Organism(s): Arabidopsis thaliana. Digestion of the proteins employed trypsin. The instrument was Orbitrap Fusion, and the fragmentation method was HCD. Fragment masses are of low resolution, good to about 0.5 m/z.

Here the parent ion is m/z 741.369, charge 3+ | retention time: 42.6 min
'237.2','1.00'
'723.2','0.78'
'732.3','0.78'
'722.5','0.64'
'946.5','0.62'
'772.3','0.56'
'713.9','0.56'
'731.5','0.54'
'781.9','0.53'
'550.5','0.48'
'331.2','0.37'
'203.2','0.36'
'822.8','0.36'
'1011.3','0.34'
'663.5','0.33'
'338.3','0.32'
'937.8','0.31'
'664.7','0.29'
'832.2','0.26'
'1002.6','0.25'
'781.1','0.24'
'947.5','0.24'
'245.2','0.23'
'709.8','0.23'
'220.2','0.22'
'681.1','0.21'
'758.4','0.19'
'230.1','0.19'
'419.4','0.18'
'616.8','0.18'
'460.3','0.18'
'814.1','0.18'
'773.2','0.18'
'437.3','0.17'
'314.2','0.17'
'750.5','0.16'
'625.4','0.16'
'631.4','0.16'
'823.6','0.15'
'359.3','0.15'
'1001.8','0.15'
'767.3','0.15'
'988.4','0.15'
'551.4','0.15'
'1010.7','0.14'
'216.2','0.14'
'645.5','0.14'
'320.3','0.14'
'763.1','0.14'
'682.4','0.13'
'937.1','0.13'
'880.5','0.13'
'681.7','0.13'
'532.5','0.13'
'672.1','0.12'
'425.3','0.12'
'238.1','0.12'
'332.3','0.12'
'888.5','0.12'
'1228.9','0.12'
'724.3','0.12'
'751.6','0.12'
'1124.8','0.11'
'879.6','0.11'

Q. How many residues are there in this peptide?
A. A total of 20 residues.

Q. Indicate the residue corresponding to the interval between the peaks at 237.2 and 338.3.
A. It works out to 101.1, which fits threonine (T) (residue mass 101.0).

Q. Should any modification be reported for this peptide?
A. Negative.

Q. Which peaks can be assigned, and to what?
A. 203.2 is y2; 237.2 is b2; 338.3 is b3; 437.3 is b4; 663.5 is b6; 750.5 is b7; 681.1 is b12(2+); 731.5 is b13(2+); 888.5 is b16(2+); 946.5 is b17(2+); 631.4 is b17(3+); 1010.7 is b18(2+); 314.2 is y3-18; 320.3 is b3-18; 419.4 is b4-18; 645.5 is b6-18; 672.1 is b12-18(2+); 879.6 is b16-18(2+); 937.1 is b17-18(2+); 1001.8 is b18-18(2+); 722.5 is b13-18(2+) or a7

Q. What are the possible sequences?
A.
  VHTVLISTQHDETVTNDEIA	99%

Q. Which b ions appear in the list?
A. b2, b3, b4, b6, b7, b12, b13, b16, b17 and b18.